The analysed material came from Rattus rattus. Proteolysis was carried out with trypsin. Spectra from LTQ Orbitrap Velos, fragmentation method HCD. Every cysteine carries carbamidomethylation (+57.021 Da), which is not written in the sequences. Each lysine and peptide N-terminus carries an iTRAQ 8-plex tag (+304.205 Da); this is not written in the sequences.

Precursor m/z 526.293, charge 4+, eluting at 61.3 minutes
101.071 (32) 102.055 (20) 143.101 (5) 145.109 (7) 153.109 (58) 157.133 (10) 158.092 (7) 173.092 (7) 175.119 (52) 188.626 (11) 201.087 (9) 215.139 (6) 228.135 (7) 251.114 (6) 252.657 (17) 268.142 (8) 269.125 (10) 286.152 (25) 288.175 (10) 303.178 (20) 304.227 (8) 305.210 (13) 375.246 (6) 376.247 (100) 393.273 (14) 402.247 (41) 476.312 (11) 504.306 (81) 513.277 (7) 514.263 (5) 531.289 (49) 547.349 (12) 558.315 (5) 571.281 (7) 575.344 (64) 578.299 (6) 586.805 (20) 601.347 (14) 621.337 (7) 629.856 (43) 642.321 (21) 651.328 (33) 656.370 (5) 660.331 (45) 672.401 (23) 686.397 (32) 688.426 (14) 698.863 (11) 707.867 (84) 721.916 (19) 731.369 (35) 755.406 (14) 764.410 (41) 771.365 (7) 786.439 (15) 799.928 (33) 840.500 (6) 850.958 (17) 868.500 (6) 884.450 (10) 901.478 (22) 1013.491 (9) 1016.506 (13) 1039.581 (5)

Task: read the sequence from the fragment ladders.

The precursor appears at m/z 526.293 with charge 4+; its neutral mass is 2101.143 Da.

y ions in order from the C-terminus, measured from water plus a proton (19.018):
y1 175.119: +156.101 = R
y2 303.178: +128.059 = Q
y3 402.247: +99.069 = V
y4 531.289: +129.042 = E
y5 660.331: +129.042 = E
y6 731.369: +71.038 = A
y8 901.478: +170.109 = a gap that could be A + V, or G + L/I
y9 1016.506: +115.028 = D
From the last y ion to the whole peptide (MH+): 1085.64 = residues not identified by this step

b ladder (N-terminus first), start = proton (1.007):
b1 376.247: +375.240 = A with the terminal +304.21
b2 504.306: +128.059 = Q
b3 575.344: +71.038 = A
b4 688.426: +113.082 = L/I

Between the cleavages of b 688.426 and y 1016.506, by the precursor mass: 398.23 = residues not identified by this step

Partial sequence: AQAL[gap 398.23]D[gap 170.109]AEEVQR. Mass does not tell L from I, so L stands for either.

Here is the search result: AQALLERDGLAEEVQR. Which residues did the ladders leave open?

The gap of 398.23 is LER, calculated 398.228.
The gap of 170.109 is GL, calculated 170.106.
Whole peptide: calculated 2101.143 Da, measured 2101.143.

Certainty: very high
Assignments:
| m/z | ion |
|---|---|
| 101.071 | immonium Q |
| 102.055 | immonium E |
| 158.092 | y1-NH3 |
| 173.092 | internal AE-CO |
| 175.119 | y1 |
| 201.087 | internal AE |
| 228.135 | internal VQ |
| 286.152 | y2-NH3 |
| 303.178 | y2 |
| 305.210 | intact tag |
| 376.247 | b1 |
| 402.247 | y3 |
| 476.312 | a2 |
| 504.306 | b2 |
| 513.277 | y4-H2O |
| 514.263 | y4-NH3 |
| 531.289 | y4 |
| 547.349 | a3 |
| 558.315 | b3-NH3 |
| 575.344 | b3 |
| 578.299 | y10-NH3^2 |
| 586.805 | y10^2 |
| 601.347 | b8^2 |
| 621.337 | b9-NH3^2 |
| 629.856 | b9^2 |
| 642.321 | y5-H2O |
| 651.328 | y11^2 |
| 660.331 | y5 |
| 686.397 | b10^2 |
| 688.426 | b4 |
| 698.863 | y12-H2O^2 |
| 707.867 | y12^2 |
| 721.916 | b11^2 |
| 731.369 | y6 |
| 755.406 | y13-H2O^2 |
| 764.410 | y13^2 |
| 786.439 | b12^2 |
| 799.928 | y14^2 |
| 850.958 | b13^2 |
| 884.450 | y8-NH3 |
| 901.478 | y8 |
| 1016.506 | y9 |